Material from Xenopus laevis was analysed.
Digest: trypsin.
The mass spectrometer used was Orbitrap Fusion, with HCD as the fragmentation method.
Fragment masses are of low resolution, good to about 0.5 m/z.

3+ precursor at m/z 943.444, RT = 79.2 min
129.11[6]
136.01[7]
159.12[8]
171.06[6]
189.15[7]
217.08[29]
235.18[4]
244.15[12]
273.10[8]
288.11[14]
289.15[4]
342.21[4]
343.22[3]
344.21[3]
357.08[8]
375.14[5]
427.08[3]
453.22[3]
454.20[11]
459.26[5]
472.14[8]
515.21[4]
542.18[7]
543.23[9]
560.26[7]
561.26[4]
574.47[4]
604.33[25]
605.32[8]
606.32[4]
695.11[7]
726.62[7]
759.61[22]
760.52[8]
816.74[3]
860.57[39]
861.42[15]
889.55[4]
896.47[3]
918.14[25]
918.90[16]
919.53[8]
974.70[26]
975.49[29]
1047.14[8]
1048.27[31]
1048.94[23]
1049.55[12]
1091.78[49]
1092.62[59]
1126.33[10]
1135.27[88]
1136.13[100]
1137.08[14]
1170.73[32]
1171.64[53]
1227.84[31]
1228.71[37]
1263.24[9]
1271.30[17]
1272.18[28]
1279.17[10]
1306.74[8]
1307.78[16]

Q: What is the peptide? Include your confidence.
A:
#1 TDASNASSFLDSDELERTGIDLGTTGR - 99%

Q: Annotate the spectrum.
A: 604.33 = y6, 889.55 = y9, 695.11 = y13²⁺, 759.61 = y14²⁺, 860.57 = y16²⁺, 918.14 = y17²⁺, 974.70 = y18²⁺, 1048.27 = y19²⁺, 1091.78 = y20²⁺, 1135.27 = y21²⁺, 1170.73 = y22²⁺, 1227.84 = y23²⁺, 1271.30 = y24²⁺, 1306.74 = y25²⁺, 217.08 = b2, 288.11 = b3, 375.14 = b4, 560.26 = b6, 1126.33 = y21-H2O²⁺, 357.08 = b4-H2O, 472.14 = b5-NH3, 542.18 = b6-H2O, 543.23 = b6-NH3, 189.15 = a2, 605.32 = y6+i